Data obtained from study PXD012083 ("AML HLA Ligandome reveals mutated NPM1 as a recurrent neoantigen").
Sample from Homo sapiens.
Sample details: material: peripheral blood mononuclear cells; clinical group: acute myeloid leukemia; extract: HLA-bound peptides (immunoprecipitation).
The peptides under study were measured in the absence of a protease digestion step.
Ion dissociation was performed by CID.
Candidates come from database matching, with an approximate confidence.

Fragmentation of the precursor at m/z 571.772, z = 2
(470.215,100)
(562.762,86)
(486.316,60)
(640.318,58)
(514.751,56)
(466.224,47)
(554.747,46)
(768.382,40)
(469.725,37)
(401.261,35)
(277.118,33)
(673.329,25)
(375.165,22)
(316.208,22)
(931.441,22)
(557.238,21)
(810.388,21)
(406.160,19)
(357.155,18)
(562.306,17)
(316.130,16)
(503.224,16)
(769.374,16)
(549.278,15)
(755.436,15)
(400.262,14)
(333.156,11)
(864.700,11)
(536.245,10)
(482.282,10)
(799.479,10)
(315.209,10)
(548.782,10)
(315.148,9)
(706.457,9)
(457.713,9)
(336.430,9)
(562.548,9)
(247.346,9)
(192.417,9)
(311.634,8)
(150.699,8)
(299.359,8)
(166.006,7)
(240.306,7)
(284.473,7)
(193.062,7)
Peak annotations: 470.215 = y3, 562.762 = precursor-H2O^2+, 640.318 = y5, 514.751 = y8^2+, 466.224 = y7^2+, 768.382 = y6, 469.725 = b8^2+, 673.329 = b6, 375.165 = b3, 931.441 = y7, 557.238 = b5-NH3, 810.388 = b7, 357.155 = b3-H2O, 316.130 = y2-NH3, 503.224 = b4, 333.156 = y2, 315.148 = y2-H2O, 457.713 = y7-NH3^2+
Best match: NPYQAVHQW (confident)
Modifications: none | Intensity explained: 58% | From protein: Tetraspanin-32 (TSPAN32, Q96QS1) | Residues: 52-60 | Precursor neutral mass: 1141.529 Da | Residues the ladder does not order: A5-V6